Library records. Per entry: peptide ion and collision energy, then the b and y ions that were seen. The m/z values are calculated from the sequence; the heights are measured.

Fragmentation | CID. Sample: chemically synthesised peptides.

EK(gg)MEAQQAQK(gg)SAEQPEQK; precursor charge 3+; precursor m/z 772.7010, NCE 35
#1 m/z:275.171, abundance:9, label:y2
#2 m/z:372.188, abundance:5, label:b2
#3 m/z:404.214, abundance:1, label:y3
#4 m/z:416.187, abundance:2, label:b6²⁺
#5 m/z:480.216, abundance:1, label:b7²⁺
#6 m/z:501.267, abundance:100, label:y4
#7 m/z:503.228, abundance:6, label:b3
#8 m/z:579.791, abundance:32, label:y9²⁺
#9 m/z:629.325, abundance:24, label:y5
#10 m/z:632.271, abundance:2, label:b4
#11 m/z:643.820, abundance:16, label:y10²⁺
#12 m/z:679.339, abundance:29, label:y11²⁺
#13 m/z:700.833, abundance:12, label:b10²⁺
#14 m/z:703.308, abundance:2, label:b5
#15 m/z:743.368, abundance:17, label:y12²⁺
#16 m/z:744.349, abundance:12, label:b11²⁺
#17 m/z:758.368, abundance:39, label:y6
#18 m/z:779.868, abundance:3, label:b12²⁺
#19 m/z:807.398, abundance:15, label:y13²⁺
#20 m/z:829.405, abundance:28, label:y7
#21 m/z:831.367, abundance:3, label:b6
#22 m/z:842.916, abundance:53, label:y14²⁺
#23 m/z:844.389, abundance:14, label:b13²⁺
#24 m/z:907.437, abundance:40, label:y15²⁺
#25 m/z:908.418, abundance:38, label:b14²⁺
#26 m/z:916.437, abundance:67, label:y8
#27 m/z:956.945, abundance:2, label:b15²⁺
#28 m/z:959.425, abundance:3, label:b7
#29 m/z:972.958, abundance:91, label:y16²⁺
#30 m/z:1021.466, abundance:9, label:b16²⁺
#31 m/z:1030.462, abundance:7, label:b8
#32 m/z:1085.495, abundance:9, label:b17²⁺
#33 m/z:1094.027, abundance:1, label:y17²⁺
#34 m/z:1158.575, abundance:15, label:y9
#35 m/z:1286.634, abundance:4, label:y10
#36 m/z:1357.671, abundance:2, label:y11

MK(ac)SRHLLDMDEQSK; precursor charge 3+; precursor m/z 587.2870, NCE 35
#1 m/z:234.145, abundance:6, label:y2
#2 m/z:302.153, abundance:12, label:b2
#3 m/z:303.640, abundance:2, label:y5²⁺
#4 m/z:341.676, abundance:23, label:b5²⁺
#5 m/z:362.203, abundance:8, label:y3
#6 m/z:369.160, abundance:2, label:y6²⁺
#7 m/z:389.185, abundance:7, label:b3
#8 m/z:398.218, abundance:99, label:b6²⁺
#9 m/z:454.760, abundance:84, label:b7²⁺
#10 m/z:483.216, abundance:2, label:y8²⁺
#11 m/z:491.246, abundance:29, label:y4
#12 m/z:512.274, abundance:70, label:b8²⁺
#13 m/z:539.758, abundance:12, label:y9²⁺
#14 m/z:545.286, abundance:14, label:b4
#15 m/z:577.794, abundance:6, label:b9²⁺
#16 m/z:606.273, abundance:17, label:y5
#17 m/z:608.287, abundance:4, label:y10²⁺
#18 m/z:635.308, abundance:71, label:b10²⁺
#19 m/z:682.345, abundance:51, label:b5
#20 m/z:686.338, abundance:7, label:y11²⁺
#21 m/z:699.829, abundance:23, label:b11²⁺
#22 m/z:729.854, abundance:57, label:y12²⁺
#23 m/z:737.313, abundance:47, label:y6
#24 m/z:763.858, abundance:25, label:b12²⁺
#25 m/z:795.429, abundance:13, label:b6
#26 m/z:807.374, abundance:19, label:b13²⁺
#27 m/z:814.907, abundance:41, label:y13²⁺
#28 m/z:852.340, abundance:100, label:y7
#29 m/z:908.513, abundance:5, label:b7
#30 m/z:965.424, abundance:47, label:y8
#31 m/z:1023.540, abundance:3, label:b8
#32 m/z:1078.509, abundance:6, label:y9
#33 m/z:1269.608, abundance:1, label:b10

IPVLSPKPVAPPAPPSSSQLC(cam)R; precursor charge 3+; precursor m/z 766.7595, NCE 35
#1 m/z:310.213, abundance:4, label:b3
#2 m/z:423.297, abundance:2, label:b4
#3 m/z:467.724, abundance:5, label:y8²⁺
#4 m/z:510.329, abundance:4, label:b5
#5 m/z:516.251, abundance:100, label:y9²⁺
#6 m/z:550.347, abundance:9, label:b11²⁺
#7 m/z:551.769, abundance:2, label:y10²⁺
#8 m/z:598.874, abundance:5, label:b12²⁺
#9 m/z:600.296, abundance:2, label:y11²⁺
#10 m/z:634.392, abundance:30, label:b13²⁺
#11 m/z:648.822, abundance:68, label:y12²⁺
#12 m/z:663.324, abundance:1, label:y5
#13 m/z:682.919, abundance:11, label:b14²⁺
#14 m/z:684.340, abundance:6, label:y13²⁺
#15 m/z:731.445, abundance:2, label:b15²⁺
#16 m/z:735.476, abundance:2, label:b7
#17 m/z:750.356, abundance:4, label:y6
#18 m/z:782.401, abundance:2, label:y15²⁺
#19 m/z:837.388, abundance:3, label:y7
#20 m/z:846.448, abundance:2, label:y16²⁺
#21 m/z:894.975, abundance:14, label:y17²⁺
#22 m/z:931.598, abundance:2, label:b9
#23 m/z:934.441, abundance:14, label:y8
#24 m/z:938.491, abundance:14, label:y18²⁺
#25 m/z:995.033, abundance:9, label:y19²⁺
#26 m/z:1002.635, abundance:47, label:b10
#27 m/z:1031.494, abundance:39, label:y9
#28 m/z:1044.567, abundance:8, label:y20²⁺
#29 m/z:1093.094, abundance:1, label:y21²⁺
#30 m/z:1099.687, abundance:2, label:b11
#31 m/z:1102.531, abundance:4, label:y10
#32 m/z:1199.584, abundance:9, label:y11
#33 m/z:1267.777, abundance:38, label:b13
#34 m/z:1296.636, abundance:2, label:y12

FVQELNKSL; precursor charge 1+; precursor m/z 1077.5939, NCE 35
#1 m/z:347.229, abundance:2, label:y3
#2 m/z:375.203, abundance:7, label:b3
#3 m/z:461.272, abundance:11, label:y4
#4 m/z:504.245, abundance:25, label:b4
#5 m/z:574.356, abundance:8, label:y5
#6 m/z:617.329, abundance:37, label:b5
#7 m/z:703.398, abundance:11, label:y6
#8 m/z:731.372, abundance:34, label:b6
#9 m/z:831.457, abundance:7, label:y7
#10 m/z:859.467, abundance:24, label:b7
#11 m/z:930.525, abundance:2, label:y8
#12 m/z:946.499, abundance:100, label:b8

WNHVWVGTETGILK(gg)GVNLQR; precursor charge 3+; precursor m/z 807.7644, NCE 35
#1 m/z:301.130, abundance:2, label:b2
#2 m/z:303.178, abundance:6, label:y2
#3 m/z:416.262, abundance:9, label:y3
#4 m/z:438.188, abundance:11, label:b3
#5 m/z:440.217, abundance:1, label:b7²⁺
#6 m/z:464.770, abundance:11, label:y7²⁺
#7 m/z:490.741, abundance:3, label:b8²⁺
#8 m/z:521.312, abundance:16, label:y8²⁺
#9 m/z:530.305, abundance:34, label:y4
#10 m/z:537.257, abundance:13, label:b4
#11 m/z:555.262, abundance:2, label:b9²⁺
#12 m/z:577.854, abundance:3, label:y9²⁺
#13 m/z:606.365, abundance:4, label:y10²⁺
#14 m/z:629.373, abundance:12, label:y5
#15 m/z:634.296, abundance:7, label:b11²⁺
#16 m/z:656.888, abundance:6, label:y11²⁺
#17 m/z:686.394, abundance:100, label:y6
#18 m/z:690.838, abundance:6, label:b12²⁺
#19 m/z:721.410, abundance:3, label:y12²⁺
#20 m/z:723.336, abundance:10, label:b5
#21 m/z:747.380, abundance:9, label:b13²⁺
#22 m/z:771.934, abundance:3, label:y13²⁺
#23 m/z:800.444, abundance:1, label:y14²⁺
#24 m/z:822.405, abundance:12, label:b6
#25 m/z:849.979, abundance:12, label:y15²⁺
#26 m/z:868.449, abundance:16, label:b14²⁺
#27 m/z:879.426, abundance:4, label:b7
#28 m/z:896.960, abundance:3, label:b15²⁺
#29 m/z:928.532, abundance:36, label:y7
#30 m/z:943.018, abundance:23, label:y16²⁺
#31 m/z:946.494, abundance:13, label:b16²⁺
#32 m/z:980.474, abundance:5, label:b8
#33 m/z:992.552, abundance:10, label:y17²⁺
#34 m/z:1003.516, abundance:9, label:b17²⁺
#35 m/z:1041.616, abundance:26, label:y8
#36 m/z:1060.058, abundance:7, label:b18²⁺
#37 m/z:1061.082, abundance:34, label:y18²⁺
#38 m/z:1109.516, abundance:6, label:b9
#39 m/z:1118.103, abundance:2, label:y19²⁺
#40 m/z:1154.700, abundance:3, label:y9
#41 m/z:1210.564, abundance:4, label:b10
#42 m/z:1211.722, abundance:7, label:y10
#43 m/z:1267.585, abundance:5, label:b11
#44 m/z:1312.770, abundance:3, label:y11
#45 m/z:1380.670, abundance:9, label:b12
#46 m/z:1493.754, abundance:6, label:b13

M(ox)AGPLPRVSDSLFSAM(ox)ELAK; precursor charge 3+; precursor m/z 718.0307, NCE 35
#1 m/z:218.150, abundance:3, label:y2
#2 m/z:219.080, abundance:5, label:b2
#3 m/z:276.101, abundance:6, label:b3
#4 m/z:331.234, abundance:3, label:y3
#5 m/z:339.678, abundance:1, label:y6²⁺
#6 m/z:383.194, abundance:3, label:y7²⁺
#7 m/z:456.728, abundance:31, label:y8²⁺
#8 m/z:460.277, abundance:5, label:y4
#9 m/z:463.250, abundance:4, label:b9²⁺
#10 m/z:486.238, abundance:6, label:b5
#11 m/z:513.270, abundance:4, label:y9²⁺
#12 m/z:520.763, abundance:10, label:b10²⁺
#13 m/z:556.786, abundance:5, label:y10²⁺
#14 m/z:564.279, abundance:23, label:b11²⁺
#15 m/z:583.291, abundance:2, label:b6
#16 m/z:607.312, abundance:54, label:y5
#17 m/z:614.300, abundance:5, label:y11²⁺
#18 m/z:620.821, abundance:74, label:b12²⁺
#19 m/z:657.816, abundance:6, label:y12²⁺
#20 m/z:678.349, abundance:34, label:y6
#21 m/z:694.356, abundance:62, label:b13²⁺
#22 m/z:707.350, abundance:15, label:y13²⁺
#23 m/z:737.872, abundance:26, label:b14²⁺
#24 m/z:739.392, abundance:4, label:b7
#25 m/z:765.381, abundance:78, label:y7
#26 m/z:773.390, abundance:5, label:b15²⁺
#27 m/z:785.401, abundance:2, label:y14²⁺
#28 m/z:833.927, abundance:30, label:y15²⁺
#29 m/z:838.460, abundance:3, label:b8
#30 m/z:846.908, abundance:10, label:b16²⁺
#31 m/z:890.469, abundance:4, label:y16²⁺
#32 m/z:911.429, abundance:11, label:b17²⁺
#33 m/z:912.450, abundance:97, label:y8
#34 m/z:925.492, abundance:7, label:b9
#35 m/z:938.995, abundance:100, label:y17²⁺
#36 m/z:967.971, abundance:87, label:b18²⁺
#37 m/z:1003.025, abundance:13, label:y19²⁺
#38 m/z:1003.490, abundance:50, label:b19²⁺
#39 m/z:1025.534, abundance:6, label:y9
#40 m/z:1040.519, abundance:30, label:b10
#41 m/z:1112.566, abundance:9, label:y10
#42 m/z:1127.551, abundance:10, label:b11
#43 m/z:1227.593, abundance:3, label:y11
#44 m/z:1240.635, abundance:18, label:b12
#45 m/z:1387.704, abundance:1, label:b13

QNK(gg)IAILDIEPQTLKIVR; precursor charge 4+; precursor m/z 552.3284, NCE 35
#1 m/z:391.730, abundance:5, label:b6²⁺
#2 m/z:399.584, abundance:2, label:y10³⁺
#3 m/z:437.926, abundance:2, label:y11³⁺
#4 m/z:448.272, abundance:8, label:b7²⁺
#5 m/z:475.621, abundance:21, label:y12³⁺
#6 m/z:477.808, abundance:14, label:y8²⁺
#7 m/z:505.785, abundance:8, label:b8²⁺
#8 m/z:513.315, abundance:5, label:y13³⁺
#9 m/z:515.366, abundance:1, label:y4
#10 m/z:536.994, abundance:2, label:y14³⁺
#11 m/z:542.330, abundance:11, label:y9²⁺
#12 m/z:598.872, abundance:20, label:y10²⁺
#13 m/z:626.848, abundance:2, label:b10²⁺
#14 m/z:655.402, abundance:2, label:y16³⁺
#15 m/z:656.385, abundance:100, label:y11²⁺
#16 m/z:669.368, abundance:3, label:b5
#17 m/z:675.375, abundance:2, label:b11²⁺
#18 m/z:712.927, abundance:20, label:y12²⁺
#19 m/z:769.469, abundance:5, label:y13²⁺
#20 m/z:782.452, abundance:7, label:b6

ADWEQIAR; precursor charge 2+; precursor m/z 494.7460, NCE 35
#1 m/z:175.119, abundance:7, label:y1
#2 m/z:187.071, abundance:7, label:b2
#3 m/z:244.153, abundance:2, label:y4²⁺
#4 m/z:246.156, abundance:19, label:y2
#5 m/z:308.674, abundance:2, label:y5²⁺
#6 m/z:359.240, abundance:16, label:y3
#7 m/z:373.151, abundance:10, label:b3
#8 m/z:401.714, abundance:100, label:y6²⁺
#9 m/z:459.227, abundance:10, label:y7²⁺
#10 m/z:487.299, abundance:24, label:y4
#11 m/z:502.193, abundance:4, label:b4
#12 m/z:616.341, abundance:28, label:y5
#13 m/z:630.252, abundance:9, label:b5
#14 m/z:743.336, abundance:13, label:b6
#15 m/z:802.421, abundance:19, label:y6
#16 m/z:814.373, abundance:10, label:b7

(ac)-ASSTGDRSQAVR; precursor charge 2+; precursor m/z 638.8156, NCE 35
#1 m/z:201.087, abundance:2, label:b2
#2 m/z:274.187, abundance:2, label:y2
#3 m/z:345.224, abundance:6, label:y3
#4 m/z:358.712, abundance:100, label:y6²⁺
#5 m/z:416.225, abundance:5, label:y7²⁺
#6 m/z:444.736, abundance:2, label:y8²⁺
#7 m/z:473.283, abundance:4, label:y4
#8 m/z:495.260, abundance:7, label:y9²⁺
#9 m/z:502.226, abundance:4, label:b10²⁺
#10 m/z:538.776, abundance:8, label:y10²⁺
#11 m/z:551.760, abundance:3, label:b11²⁺
#12 m/z:560.315, abundance:22, label:y5
#13 m/z:561.215, abundance:8, label:b6
#14 m/z:582.292, abundance:8, label:y11²⁺
#15 m/z:716.416, abundance:2, label:y6
#16 m/z:717.316, abundance:10, label:b7
#17 m/z:804.348, abundance:4, label:b8
#18 m/z:831.443, abundance:1, label:y7
#19 m/z:932.407, abundance:7, label:b9
#20 m/z:1003.444, abundance:14, label:b10
#21 m/z:1102.512, abundance:26, label:b11